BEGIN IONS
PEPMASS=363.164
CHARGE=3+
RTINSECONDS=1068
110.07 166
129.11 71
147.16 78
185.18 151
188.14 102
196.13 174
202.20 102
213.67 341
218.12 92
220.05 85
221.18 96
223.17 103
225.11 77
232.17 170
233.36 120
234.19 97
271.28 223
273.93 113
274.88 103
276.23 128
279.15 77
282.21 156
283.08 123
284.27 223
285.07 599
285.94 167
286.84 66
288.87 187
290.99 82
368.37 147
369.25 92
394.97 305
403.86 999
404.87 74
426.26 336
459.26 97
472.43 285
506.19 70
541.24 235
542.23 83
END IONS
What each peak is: imm. H 110.07; y4 2+ 213.67; y2 232.17; y5 2+ 271.28; b3 282.21; y7 2+ 368.37; y8 2+ 403.86; y4 426.26; y9 2+ 472.43; y5 541.24; y5 M+1 542.23
Match: GSHAGHDGHGR
Posterior probability: 99%
Elemental formula: C42H62N20O15; Calculated monoisotopic mass: 1086.4704 Da; Intensity explained: 45%; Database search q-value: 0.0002; Measured neutral mass: 1086.470 Da; Stretches of unproven order: G1-S2, G5-H6, G8-H9, G10-R11

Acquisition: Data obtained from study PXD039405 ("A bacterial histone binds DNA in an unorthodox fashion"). The sample: organism: Bdellovibrio bacteriovorus; material: cells; extract: sucrose gradient top fraction (soluble cytosolic proteins); method: LTQ Orbitrap Velos, CID, 120 min stepped gradient. The proteins had been digested by trypsin. Fragmented using CID. Fragment masses are of low resolution, good to about 0.5 m/z.